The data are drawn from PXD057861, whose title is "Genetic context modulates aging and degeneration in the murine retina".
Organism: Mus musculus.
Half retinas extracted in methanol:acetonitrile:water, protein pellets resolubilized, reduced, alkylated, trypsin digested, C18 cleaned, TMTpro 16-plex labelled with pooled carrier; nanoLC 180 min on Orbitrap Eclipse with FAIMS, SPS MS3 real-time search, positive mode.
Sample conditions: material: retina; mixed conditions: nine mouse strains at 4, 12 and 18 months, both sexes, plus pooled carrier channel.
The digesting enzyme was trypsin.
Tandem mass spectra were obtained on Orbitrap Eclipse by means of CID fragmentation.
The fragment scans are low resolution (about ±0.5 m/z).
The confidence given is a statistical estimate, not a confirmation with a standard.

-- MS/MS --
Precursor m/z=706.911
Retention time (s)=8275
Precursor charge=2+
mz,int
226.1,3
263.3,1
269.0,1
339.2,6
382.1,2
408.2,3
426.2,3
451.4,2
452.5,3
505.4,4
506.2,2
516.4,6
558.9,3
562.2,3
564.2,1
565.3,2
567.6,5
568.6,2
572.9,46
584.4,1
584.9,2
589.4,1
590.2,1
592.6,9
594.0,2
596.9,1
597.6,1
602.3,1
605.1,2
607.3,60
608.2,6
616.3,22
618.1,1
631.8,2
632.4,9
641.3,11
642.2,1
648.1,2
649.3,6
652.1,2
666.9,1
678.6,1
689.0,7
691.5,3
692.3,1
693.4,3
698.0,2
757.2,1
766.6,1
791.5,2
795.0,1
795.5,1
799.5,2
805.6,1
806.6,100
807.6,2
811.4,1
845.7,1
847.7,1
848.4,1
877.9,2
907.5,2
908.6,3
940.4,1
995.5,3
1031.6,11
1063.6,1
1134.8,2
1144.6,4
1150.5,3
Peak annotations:
- y5, 607.3
- y5 isotope, 608.2
- b3, 693.4
- precursor-H2O^2+, 698.0
- b4, 806.6
- b4 isotope, 807.6
- y8, 995.5
- b6, 1031.6
- b7, 1144.6
Best match: [TMTpro]-LFQIPQISY
Confidence in the match: 99%
Next best: none
Molecular formula: C62[13C]7H106N12[15N]2O17; Matched intensity: 47%; Bonds covered: 5 of 8; Cleavage: one end was not made by the enzyme; Residues whose order the peaks leave open: F2-Q3, P5-Q6, S8-Y9